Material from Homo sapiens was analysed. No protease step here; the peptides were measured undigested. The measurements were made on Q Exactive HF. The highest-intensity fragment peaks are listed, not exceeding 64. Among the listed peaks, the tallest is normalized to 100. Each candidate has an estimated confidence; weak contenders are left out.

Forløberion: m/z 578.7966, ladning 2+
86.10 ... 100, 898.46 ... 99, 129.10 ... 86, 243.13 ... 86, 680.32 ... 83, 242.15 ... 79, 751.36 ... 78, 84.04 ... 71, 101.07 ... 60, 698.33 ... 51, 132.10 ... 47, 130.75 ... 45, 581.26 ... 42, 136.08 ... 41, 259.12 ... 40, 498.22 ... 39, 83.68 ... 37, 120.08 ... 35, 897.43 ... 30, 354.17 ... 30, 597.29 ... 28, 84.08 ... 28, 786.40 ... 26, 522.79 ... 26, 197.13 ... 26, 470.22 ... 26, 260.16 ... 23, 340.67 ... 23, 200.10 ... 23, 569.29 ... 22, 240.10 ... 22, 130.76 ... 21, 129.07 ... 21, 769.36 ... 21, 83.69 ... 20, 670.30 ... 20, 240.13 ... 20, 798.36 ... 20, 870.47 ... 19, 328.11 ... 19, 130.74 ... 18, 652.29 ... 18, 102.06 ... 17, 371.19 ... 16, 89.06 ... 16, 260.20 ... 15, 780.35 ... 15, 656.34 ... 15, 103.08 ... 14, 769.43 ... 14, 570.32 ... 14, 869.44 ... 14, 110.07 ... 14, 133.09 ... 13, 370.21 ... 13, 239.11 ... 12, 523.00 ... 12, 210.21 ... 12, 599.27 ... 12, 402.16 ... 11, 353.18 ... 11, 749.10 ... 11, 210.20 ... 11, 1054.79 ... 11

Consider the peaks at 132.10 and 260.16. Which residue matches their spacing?
Observed 128.06, residue mass 128.06, matched to glutamine (Q).

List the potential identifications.
VPDDGLTAQQL
Assignment confidence: very high, 99%

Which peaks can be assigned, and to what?
132.10 is y(1); 260.16 is y(2); 197.13 is b(2); 597.29 is b(6); 698.33 is b(7); 769.36 is b(8); 897.43 is b(9); 242.15 is y(2)-H2O; 243.13 is y(2)-NH3; 370.21 is y(3)-H2O; 371.19 is y(3)-NH3; 680.32 is b(7)-H2O; 751.36 is b(8)-H2O; 569.29 is a(6); 869.44 is a(9); 328.11 is int PDD; 498.22 is int PDDGL; 599.27 is int PDDGLT; 84.04 is Imm-Q-NH3; 86.10 is Imm-L/I; 101.07 is Imm-Q

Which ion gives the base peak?
m/z 86.10 is labelled Imm-L/I, which refers to the immonium ion of leucine or isoleucine.

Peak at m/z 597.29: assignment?
m/z 597.29, ion b(6), the first 6 residues (VPDDGL), charge 1+.

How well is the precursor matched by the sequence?
Theoretical m/z = 578.7959, thus error = +1.3 ppm.

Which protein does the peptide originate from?
Inosine-5'-monophosphate dehydrogenase 2 (IMPDH2, P12268), residues 13 to 23.